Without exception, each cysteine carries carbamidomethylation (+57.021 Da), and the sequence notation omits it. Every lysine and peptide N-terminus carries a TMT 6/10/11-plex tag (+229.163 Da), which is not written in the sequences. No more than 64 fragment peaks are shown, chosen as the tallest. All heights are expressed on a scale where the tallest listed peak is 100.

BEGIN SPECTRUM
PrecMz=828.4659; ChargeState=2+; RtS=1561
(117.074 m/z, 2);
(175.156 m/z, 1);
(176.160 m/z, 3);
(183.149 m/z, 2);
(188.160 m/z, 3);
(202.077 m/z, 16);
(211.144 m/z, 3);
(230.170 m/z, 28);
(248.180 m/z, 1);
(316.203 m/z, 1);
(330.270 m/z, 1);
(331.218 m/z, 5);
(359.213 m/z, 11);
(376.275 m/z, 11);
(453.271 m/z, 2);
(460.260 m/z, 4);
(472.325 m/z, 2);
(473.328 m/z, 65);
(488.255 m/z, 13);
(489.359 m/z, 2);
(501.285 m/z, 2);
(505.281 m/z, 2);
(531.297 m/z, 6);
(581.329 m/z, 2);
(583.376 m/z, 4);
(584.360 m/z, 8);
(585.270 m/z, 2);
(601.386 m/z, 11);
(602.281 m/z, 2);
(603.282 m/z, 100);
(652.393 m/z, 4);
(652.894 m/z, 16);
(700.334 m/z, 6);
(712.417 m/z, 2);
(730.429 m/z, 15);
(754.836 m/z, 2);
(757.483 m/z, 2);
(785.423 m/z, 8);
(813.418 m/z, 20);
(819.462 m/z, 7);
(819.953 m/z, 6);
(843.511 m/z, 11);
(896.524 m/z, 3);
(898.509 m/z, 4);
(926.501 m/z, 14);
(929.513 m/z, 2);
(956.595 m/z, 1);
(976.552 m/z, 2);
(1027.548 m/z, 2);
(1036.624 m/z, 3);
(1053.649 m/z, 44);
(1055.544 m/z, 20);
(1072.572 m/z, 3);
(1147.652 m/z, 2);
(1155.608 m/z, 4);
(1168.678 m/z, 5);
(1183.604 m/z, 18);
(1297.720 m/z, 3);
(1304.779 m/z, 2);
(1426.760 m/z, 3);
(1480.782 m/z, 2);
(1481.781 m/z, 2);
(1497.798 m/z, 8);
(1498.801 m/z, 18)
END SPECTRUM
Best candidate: EEDPIIEQPK
Conf.: very strong, 99%
Formula: C68[13C]8H124N14[15N]2O24 | Calculated mass: 1654.9183 Da | Mass error: -0.7 ppm | Cleavages seen: 9 of 9 | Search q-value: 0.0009 | Precursor neutral mass: 1654.917 Da | Cleavage: one end was not made by the enzyme | Order not shown by the fragments: none
Fragment assignments: internal PI-CO (183.149), internal PI (211.144), cleaved tag (230.170), a1 (331.218), b1 (359.213), y1 (376.275), internal PIIE (453.271), a2 (460.260), y2 (473.328), b2 (488.255), internal PIIEQ (581.329), y3-H2O (583.376), y3-NH3 (584.360), b3-H2O (585.270), y3 (601.386), b3 (603.282), b4 (700.334), y4-H2O (712.417), y4 (730.429), a5 (785.423), b5 (813.418), precursor-H2O^2 (819.462), precursor-NH3^2 (819.953), y5 (843.511), a6 (898.509), b6 (926.501), y6 (956.595), a7 (1027.548), y7-NH3 (1036.624), y7 (1053.649), b7 (1055.544), a8 (1155.608), y8 (1168.678), b8 (1183.604), y9 (1297.720)

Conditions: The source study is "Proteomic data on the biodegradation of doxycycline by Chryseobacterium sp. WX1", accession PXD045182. The origin of the sample is Chryseobacterium sp. P567. Sample conditions: strain: WX1; material: cells; time: 24 h; medium: doxycycline degradation medium. The enzyme used for digestion was trypsin. The instrument in this experiment was Orbitrap Exploris 480; ions were fragmented by HCD.